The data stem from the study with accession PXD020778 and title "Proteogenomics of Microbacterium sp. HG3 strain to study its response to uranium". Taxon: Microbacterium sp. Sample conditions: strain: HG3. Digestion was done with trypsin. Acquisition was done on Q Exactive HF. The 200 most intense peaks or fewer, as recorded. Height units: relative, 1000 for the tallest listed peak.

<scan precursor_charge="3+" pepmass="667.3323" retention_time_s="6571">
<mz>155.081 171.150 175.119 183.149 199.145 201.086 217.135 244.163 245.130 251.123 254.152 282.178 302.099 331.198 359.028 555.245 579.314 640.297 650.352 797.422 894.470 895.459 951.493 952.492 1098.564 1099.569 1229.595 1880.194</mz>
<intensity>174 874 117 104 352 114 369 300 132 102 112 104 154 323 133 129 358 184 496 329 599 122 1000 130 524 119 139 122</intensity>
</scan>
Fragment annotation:
244.163  y2
331.198  y3
579.314  y5
650.352  y6
797.422  y7
894.470  y8
951.493  y9
1098.564  y10
1229.595  y11
199.145  b2
640.297  b7-H2O
171.150  a2
155.081  internal GP
201.086  internal EA
217.135  internal LM-CO
245.130  internal LM
302.099  internal DGE
952.492  y9 isotope
1099.569  y10 isotope
Peptide matches:
1. VVDGEASLMFGPFATFSPK (0.99)
Modifications: none
Molecular formula: C93H138N20O27S
Share of listed intensity explained: 86%
Protein match: Probable malate:quinone oxidoreductase (mqo, A0A4Y4B1B1)
Residues: 304-322
Precursor neutral mass: 1998.975 Da
Order not fixed by the main ion series: D3-L8, T15-F16, P18-K19